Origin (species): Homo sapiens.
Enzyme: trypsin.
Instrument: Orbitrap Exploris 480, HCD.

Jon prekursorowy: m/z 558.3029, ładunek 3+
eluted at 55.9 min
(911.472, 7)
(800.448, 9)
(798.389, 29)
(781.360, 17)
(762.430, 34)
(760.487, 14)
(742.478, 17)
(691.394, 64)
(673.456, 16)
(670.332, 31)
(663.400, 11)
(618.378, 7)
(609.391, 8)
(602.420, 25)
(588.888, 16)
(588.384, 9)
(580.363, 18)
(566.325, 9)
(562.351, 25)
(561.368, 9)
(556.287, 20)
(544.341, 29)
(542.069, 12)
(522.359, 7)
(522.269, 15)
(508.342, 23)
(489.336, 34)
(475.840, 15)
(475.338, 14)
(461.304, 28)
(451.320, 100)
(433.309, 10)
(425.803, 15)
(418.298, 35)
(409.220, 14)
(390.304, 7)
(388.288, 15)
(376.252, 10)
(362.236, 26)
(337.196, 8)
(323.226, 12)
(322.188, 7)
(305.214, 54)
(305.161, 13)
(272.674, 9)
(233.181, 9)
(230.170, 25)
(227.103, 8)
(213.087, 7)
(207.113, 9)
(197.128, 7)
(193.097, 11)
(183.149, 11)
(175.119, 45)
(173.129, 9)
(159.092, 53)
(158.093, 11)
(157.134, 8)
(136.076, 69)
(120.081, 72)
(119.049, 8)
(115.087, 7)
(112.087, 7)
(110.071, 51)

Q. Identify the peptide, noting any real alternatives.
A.
- (tmtpro)-GVTEAIQNFSFR (0.99)

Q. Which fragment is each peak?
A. imm(R-NH3) (112.087) | imm(F) (120.081) | y1-NH3 (158.093) | y1 (175.119) | y2-NH3 (305.161) | whole tag (305.214) | y2 (322.188) | b1 (362.236) | y3 (409.220) | a2 (433.309) | b2 (461.304) | b3-H2O (544.341) | y4 (556.287) | b3 (562.351) | a4 (663.400) | y5 (670.332) | b4 (691.394) | b5 (762.430) | y6-NH3 (781.360) | y6 (798.389) | y7 (911.472)

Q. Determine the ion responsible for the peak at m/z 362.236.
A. The identity of the m/z 362.236 peak is b1: the first residue (G), charge 1+.

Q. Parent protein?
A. CLIP-associating protein 2 (CLASP2, O75122), residues 943 to 954.